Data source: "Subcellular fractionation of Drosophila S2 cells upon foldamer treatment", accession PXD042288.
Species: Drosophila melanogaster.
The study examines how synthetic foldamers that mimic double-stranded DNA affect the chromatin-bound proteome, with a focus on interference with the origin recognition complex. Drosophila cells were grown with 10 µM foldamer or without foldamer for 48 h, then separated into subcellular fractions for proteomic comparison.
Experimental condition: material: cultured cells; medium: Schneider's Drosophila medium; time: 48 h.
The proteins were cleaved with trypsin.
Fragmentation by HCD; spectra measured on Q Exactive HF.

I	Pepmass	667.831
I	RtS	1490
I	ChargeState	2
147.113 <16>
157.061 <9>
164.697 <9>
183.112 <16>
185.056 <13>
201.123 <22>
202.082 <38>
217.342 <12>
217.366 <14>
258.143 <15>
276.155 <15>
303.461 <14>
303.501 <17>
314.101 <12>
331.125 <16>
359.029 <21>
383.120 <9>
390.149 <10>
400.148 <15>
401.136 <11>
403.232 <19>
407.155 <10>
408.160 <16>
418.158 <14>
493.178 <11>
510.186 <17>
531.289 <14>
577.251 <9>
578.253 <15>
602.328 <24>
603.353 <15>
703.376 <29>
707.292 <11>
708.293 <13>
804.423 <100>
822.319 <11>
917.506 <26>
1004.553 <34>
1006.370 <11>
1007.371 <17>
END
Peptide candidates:
1. SNESITTAQGAQK | 0.99
PTMs: none
Cleavages seen: 9 of 12
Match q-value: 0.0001
Source protein: Ubiquitin carboxyl-terminal hydrolase 7 (Usp7, Q9VYQ8)
Neutral mass: 1333.647 Da
Residues whose order the peaks leave open: S1-N2, G10-Q12
Marked peaks:
- 147.113: y1
- 403.232: y4
- 531.289: y5
- 602.328: y6
- 703.376: y7
- 804.423: y8
- 917.506: y9
- 202.082: b2
- 331.125: b3
- 418.158: b4
- 258.143: y2-NH3
- 185.056: b2-NH3
- 314.101: b3-NH3
- 400.148: b4-H2O
- 401.136: b4-NH3
- 183.112: internal SI-H2O
- 201.123: internal SI